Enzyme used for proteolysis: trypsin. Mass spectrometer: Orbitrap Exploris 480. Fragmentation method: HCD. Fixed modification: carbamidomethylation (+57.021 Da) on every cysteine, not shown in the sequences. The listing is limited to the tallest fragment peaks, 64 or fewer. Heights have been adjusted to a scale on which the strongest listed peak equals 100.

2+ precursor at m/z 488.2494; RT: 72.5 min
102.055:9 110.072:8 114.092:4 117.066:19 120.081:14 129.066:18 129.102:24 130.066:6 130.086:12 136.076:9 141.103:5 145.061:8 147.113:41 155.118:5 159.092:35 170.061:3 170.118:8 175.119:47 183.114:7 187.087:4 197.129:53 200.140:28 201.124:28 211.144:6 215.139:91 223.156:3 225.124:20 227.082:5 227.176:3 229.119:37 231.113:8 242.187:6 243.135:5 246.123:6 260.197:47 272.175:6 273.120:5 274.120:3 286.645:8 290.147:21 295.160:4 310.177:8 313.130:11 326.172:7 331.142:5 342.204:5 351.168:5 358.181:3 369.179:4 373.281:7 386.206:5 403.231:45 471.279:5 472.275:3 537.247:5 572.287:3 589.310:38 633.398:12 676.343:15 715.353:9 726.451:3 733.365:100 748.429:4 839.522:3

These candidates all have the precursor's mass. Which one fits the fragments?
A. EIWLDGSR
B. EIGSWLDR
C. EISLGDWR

Candidate B, EIGSWLDR. Matches among the b and y ions: 3 for A, 8 for B and 3 for C.

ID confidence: 99%
Identified fragments:
mz,ion
102.055,a1
117.066,internal GS-CO
145.061,internal GS
159.092,immonium W
175.119,y1
201.124,internal LD-CO
215.139,a2
225.124,b2-H2O
229.119,internal LD
243.135,b2
246.123,internal SW-CO
273.120,y2-NH3
274.120,internal SW
286.645,y4-NH3 2+
290.147,y2
295.160,y4 2+
313.130,internal GSW-H2O
331.142,internal GSW
358.181,y6-H2O 2+
369.179,b4-H2O
386.206,y3-NH3
403.231,y3
572.287,y4-NH3
589.310,y4
676.343,y5
715.353,y6-H2O
733.365,y6